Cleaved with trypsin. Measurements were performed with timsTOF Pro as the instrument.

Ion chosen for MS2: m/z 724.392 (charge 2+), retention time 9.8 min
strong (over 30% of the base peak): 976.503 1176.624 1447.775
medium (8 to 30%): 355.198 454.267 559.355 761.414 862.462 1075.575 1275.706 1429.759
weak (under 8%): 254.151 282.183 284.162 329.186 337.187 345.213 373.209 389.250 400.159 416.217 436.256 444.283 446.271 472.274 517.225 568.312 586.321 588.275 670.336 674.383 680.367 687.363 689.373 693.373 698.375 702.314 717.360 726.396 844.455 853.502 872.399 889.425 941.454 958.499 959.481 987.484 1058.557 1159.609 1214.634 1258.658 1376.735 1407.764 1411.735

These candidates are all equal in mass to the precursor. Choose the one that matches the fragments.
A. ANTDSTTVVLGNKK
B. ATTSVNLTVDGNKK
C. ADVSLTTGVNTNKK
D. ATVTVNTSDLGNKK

D, ATVTVNTSDLGNKK. Matches among the b and y ions: 5 for A, 6 for B, 4 for C and 15 for D.

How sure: 99%
Identified fragments:
m/z 1447.775: p
m/z 976.503: y9
m/z 1176.624: y11
m/z 1075.575: y10
m/z 862.462: y8
m/z 761.414: y7
m/z 454.267: b5-H2O
m/z 559.355: y5
m/z 355.198: b4-H2O
m/z 959.481: y9-NH3
m/z 373.209: b4
m/z 674.383: y6
m/z 1376.735: y13
m/z 446.271: y4
m/z 1258.658: y12-NH3
m/z 472.274: b5
m/z 958.499: y9-H2O
m/z 254.151: b3-H2O
m/z 670.336: b7-NH3
m/z 586.321: b6
m/z 889.425: b9
m/z 687.363: b7
m/z 872.399: b9-NH3
m/z 844.455: y8-H2O
m/z 389.250: y3
m/z 345.213: a4
m/z 568.312: b6-H2O
m/z 444.283: a5